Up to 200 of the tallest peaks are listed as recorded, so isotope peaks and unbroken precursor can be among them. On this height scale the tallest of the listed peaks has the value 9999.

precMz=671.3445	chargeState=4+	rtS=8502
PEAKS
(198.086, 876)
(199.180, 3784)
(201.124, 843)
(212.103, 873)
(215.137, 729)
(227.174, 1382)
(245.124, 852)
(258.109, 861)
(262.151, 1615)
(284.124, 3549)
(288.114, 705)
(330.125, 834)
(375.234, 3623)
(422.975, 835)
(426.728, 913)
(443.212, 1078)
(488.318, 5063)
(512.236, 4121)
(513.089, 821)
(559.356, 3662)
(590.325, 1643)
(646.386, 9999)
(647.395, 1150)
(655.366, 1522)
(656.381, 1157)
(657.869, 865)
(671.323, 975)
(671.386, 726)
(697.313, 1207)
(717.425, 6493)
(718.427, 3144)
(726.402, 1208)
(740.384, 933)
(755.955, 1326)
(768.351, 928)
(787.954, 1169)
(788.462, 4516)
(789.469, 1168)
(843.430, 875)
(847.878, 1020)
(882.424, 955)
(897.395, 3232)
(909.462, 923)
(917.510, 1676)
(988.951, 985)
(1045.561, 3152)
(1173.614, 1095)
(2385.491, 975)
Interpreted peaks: 262.15 -> y2 | 375.23 -> y3 | 488.32 -> y4 | 559.36 -> y5 | 646.39 -> y6 | 717.43 -> y7 | 788.46 -> y8 | 917.51 -> y9 | 1045.56 -> y11 | 1173.61 -> y13 | 227.17 -> b2 | 655.37 -> b6 | 726.40 -> b7 | 245.12 -> y2-NH3 | 909.46 -> b10-H2O | 199.18 -> a2 | 201.12 -> internal LS | 258.11 -> internal GAE | 284.12 -> internal PGE | 443.21 -> internal LEEA | 512.24 -> internal PGELD | 647.40 -> y6 13C | 718.43 -> y7 13C | 789.47 -> y8 13C
ID: LLEEAVAGSGAPGELDGAGAEAASALLSR, very likely
Mods: none
Elemental formula: C113H188N32O43
Theoretical neutral mass: 2681.3508 Da
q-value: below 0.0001
Protein match: Transcription initiation factor TFIID subunit 5 (Taf5, Q8C092)
Location: 123-151
Organism: Mus musculus
Neutral mass: 2681.349 Da
Stretches of unproven order: E3-V6, G8-D16, G17-A18, G19-A20, S28-R29

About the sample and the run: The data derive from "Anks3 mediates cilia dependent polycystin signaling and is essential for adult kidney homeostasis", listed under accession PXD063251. Source organism: Mus musculus. Sample details: strain: Pkd1 flox/flox; Pax8rtTA; TetOCre; material: primary kidney cell culture; extract: anti-Anks3 immunoprecipitate, 75 kDa gel band. The digestion used trypsin. The instrument used was Q Exactive Plus.